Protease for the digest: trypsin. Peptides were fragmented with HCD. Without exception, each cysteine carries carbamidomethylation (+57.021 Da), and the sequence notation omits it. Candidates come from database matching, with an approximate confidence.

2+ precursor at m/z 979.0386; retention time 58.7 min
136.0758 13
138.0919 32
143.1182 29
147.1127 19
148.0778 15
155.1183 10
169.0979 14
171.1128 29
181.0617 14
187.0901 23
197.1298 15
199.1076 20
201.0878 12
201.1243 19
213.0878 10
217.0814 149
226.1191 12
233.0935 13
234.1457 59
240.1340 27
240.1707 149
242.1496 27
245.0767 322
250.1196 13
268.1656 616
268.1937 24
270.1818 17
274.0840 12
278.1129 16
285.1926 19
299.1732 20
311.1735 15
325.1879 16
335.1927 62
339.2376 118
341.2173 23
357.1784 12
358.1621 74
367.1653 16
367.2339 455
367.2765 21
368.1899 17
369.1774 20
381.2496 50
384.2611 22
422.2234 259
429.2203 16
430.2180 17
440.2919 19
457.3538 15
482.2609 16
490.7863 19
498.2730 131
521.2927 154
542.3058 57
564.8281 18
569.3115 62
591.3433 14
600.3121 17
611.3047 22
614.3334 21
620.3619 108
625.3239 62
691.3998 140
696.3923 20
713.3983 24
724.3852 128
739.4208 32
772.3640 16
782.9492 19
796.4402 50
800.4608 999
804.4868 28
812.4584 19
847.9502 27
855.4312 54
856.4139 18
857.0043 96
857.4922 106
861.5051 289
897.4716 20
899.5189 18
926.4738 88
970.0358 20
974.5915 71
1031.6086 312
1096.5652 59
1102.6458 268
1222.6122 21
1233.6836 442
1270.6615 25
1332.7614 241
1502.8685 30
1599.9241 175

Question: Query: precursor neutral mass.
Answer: 1956.063 Da, the result of (m/z minus 1.00728) times 2.

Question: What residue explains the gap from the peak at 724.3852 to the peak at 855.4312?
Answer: Observed 131.0460, residue mass 131.0405, matched to methionine (M).

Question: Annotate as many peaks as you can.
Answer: 147.1127 y1, 234.1457 y2, 335.1927 y3, 422.2234 y4, 521.2927 y5, 620.3619 y6, 691.3998 y7, 804.4868 y8, 861.5051 y9, 974.5915 y10, 1031.6086 y11, 1102.6458 y12, 1233.6836 y13, 1332.7614 y14, 1502.8685 y15, 1599.9241 y16, 800.4608 y16²⁺, 857.0043 y17²⁺, 245.0767 b2, 358.1621 b3, 625.3239 b5, 724.3852 b6, 855.4312 b7, 926.4738 b8, 1096.5652 b10, 897.4716 b18-NH3²⁺, 217.0814 a2, 696.3923 a6, 970.0358 prec-H2O²⁺, 171.1128 int GL, 240.1707 int PK[+42.0106]-CO, 242.1496 int AGL, 268.1656 int PK[+42.0106], 270.1818 int K[+42.0106]V, 299.1732 int AGLG, 341.2173 int GLGI, 367.2339 int PK[+42.0106]V, 381.2496 int LPK[+42.0106], 498.2730 int PK[+42.0106]VM, 569.3115 int PK[+42.0106]VMA, 143.1182 Imm-K(ac)

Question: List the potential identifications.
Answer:
  DELPK[+42.0106]VMAGLGIAVVSTSK, highly likely

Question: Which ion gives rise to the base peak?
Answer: At m/z 800.4608: y16²⁺, corresponding to the last 16 residues (PKVMAGLGIAVVSTSK), charge 2+.

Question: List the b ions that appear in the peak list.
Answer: b2, b3, b5, b6, b7, b8 and b10.